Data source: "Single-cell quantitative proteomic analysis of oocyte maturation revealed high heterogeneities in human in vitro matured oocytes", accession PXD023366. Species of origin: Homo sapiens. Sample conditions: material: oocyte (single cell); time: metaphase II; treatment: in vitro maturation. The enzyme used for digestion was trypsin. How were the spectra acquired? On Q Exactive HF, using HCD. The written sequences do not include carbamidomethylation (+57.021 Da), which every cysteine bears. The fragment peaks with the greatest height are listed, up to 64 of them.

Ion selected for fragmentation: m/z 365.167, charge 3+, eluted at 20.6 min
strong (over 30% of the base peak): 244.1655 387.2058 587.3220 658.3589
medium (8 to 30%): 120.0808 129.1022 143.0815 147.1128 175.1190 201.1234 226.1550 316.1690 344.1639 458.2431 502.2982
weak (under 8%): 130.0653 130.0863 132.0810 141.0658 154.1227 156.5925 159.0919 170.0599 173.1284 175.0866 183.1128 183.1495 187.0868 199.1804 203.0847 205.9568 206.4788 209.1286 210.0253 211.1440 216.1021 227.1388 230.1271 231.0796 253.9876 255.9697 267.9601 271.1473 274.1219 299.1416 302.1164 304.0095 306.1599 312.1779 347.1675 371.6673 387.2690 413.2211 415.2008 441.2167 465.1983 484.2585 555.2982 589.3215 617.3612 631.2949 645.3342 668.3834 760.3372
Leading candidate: FWEGDFHR (90%)
Matched intensity: 12%
Bonds covered: 5 of 7
Source protein: Cysteine--tRNA ligase, cytoplasmic (CARS1, P49589)
Observed mass: 1092.479 Da
Peak annotations: 175.1190 (y1+), 312.1779 (y2+), 156.5925 (y2++), 230.1271 (y3++), 631.2949 (y5+), 760.3372 (y6+), 371.6673 (y6-H2O++), 465.1983 (y7-NH3++), 306.1599 (a2+), 120.0808 (imm. F), 159.0919 (imm. W)